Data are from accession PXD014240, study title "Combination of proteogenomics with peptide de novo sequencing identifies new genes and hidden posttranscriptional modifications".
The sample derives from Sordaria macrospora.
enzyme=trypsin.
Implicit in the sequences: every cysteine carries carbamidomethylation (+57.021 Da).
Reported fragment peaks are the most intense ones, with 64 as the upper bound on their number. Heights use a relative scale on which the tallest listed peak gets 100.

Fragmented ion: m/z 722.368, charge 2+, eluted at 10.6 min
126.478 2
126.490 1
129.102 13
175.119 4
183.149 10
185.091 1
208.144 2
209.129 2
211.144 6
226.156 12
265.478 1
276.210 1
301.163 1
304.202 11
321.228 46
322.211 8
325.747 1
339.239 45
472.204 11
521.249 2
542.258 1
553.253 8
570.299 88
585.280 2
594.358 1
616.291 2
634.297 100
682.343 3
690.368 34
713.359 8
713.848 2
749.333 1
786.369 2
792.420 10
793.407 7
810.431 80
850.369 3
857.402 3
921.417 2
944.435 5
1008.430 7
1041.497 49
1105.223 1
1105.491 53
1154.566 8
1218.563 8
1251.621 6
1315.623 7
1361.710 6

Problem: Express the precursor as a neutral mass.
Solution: By the relation M = (m/z − 1.00728) × 2, M is 1442.721 Da.

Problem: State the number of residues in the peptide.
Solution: Residues: 14.

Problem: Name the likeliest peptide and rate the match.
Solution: KPLPSATDPGTGM(ox)R (0.99)

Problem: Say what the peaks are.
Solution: 634.297 y6, 570.299 y6-64, 810.431 b8, 1105.491 y11, 1041.497 y11-64, 321.228 b3-18, 339.239 b3, 690.368 p-64^2+, 226.156 b2, 472.204 int. PSATD, 792.420 b8-18, 183.149 int. PL-28, 713.359 p-18^2+, 1218.563 y12, 322.211 b3-17, 553.253 y11^2+, 1315.623 y13, 1008.430 y10, 793.407 b8-17, 1251.621 b13-18, 211.144 int. PL, 944.435 y10-64, 175.119 y1, 850.369 y8, 209.129 b2-17, 713.848 p-17^2+, 521.249 y11-64^2+, 208.144 b2-18, 786.369 y8-64, 921.417 y9, 616.291 y6-18, 594.358 b6, 749.333 y7, 185.091 int. PS

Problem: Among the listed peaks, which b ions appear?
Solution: b2, b3, b6 and b8.

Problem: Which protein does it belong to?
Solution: Protein kinase C-like (SMACR_04666, A0A8S8ZTD4), residues 802 to 815.

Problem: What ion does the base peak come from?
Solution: The peak at m/z 634.297 is assigned to y6, which represents the last 6 residues (PGTGMR), charge 1+.

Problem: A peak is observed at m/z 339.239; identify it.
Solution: m/z 339.239 is labelled b3, which refers to the first 3 residues (KPL), charge 1+.